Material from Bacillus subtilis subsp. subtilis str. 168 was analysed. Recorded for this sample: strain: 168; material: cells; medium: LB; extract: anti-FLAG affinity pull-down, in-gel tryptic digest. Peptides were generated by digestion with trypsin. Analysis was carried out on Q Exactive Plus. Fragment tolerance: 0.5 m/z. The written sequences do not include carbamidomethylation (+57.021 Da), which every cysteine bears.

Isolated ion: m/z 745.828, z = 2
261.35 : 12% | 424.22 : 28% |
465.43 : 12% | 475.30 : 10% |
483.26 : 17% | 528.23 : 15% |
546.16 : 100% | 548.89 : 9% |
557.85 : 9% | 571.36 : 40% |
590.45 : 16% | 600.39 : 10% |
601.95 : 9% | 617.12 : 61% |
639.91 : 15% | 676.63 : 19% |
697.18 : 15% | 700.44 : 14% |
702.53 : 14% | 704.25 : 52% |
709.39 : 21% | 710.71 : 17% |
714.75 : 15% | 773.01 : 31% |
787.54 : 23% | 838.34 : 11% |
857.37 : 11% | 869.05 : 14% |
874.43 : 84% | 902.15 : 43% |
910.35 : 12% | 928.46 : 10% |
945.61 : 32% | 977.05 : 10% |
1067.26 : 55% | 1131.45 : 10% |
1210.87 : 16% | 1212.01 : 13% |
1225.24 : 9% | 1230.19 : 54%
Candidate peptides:
1) [Formyl]-LAM[Oxidation]DAASSEFYNK, 0.90
Calculated monoisotopic mass: 1489.6395 Da; Intensity explained: 59%; Bond coverage: 10 of 12; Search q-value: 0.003; Protein match: Enolase (eno, P37869); Observed mass: 1489.641 Da; Order taken from the database: L1-A2, N12-K13
Fragment assignments: 261.35 is y2 | 424.22 is y3 | 475.30 is b4 | 528.23 is b5-H2O | 546.16 is b5 | 571.36 is y4 | 617.12 is b6 | 639.91 is y11++ | 700.44 is y5 | 704.25 is b7 | 787.54 is y6 | 857.37 is y7-NH3 | 874.43 is y7 | 928.46 is y8-NH3 | 945.61 is y8 | 1067.26 is b10 | 1131.45 is y10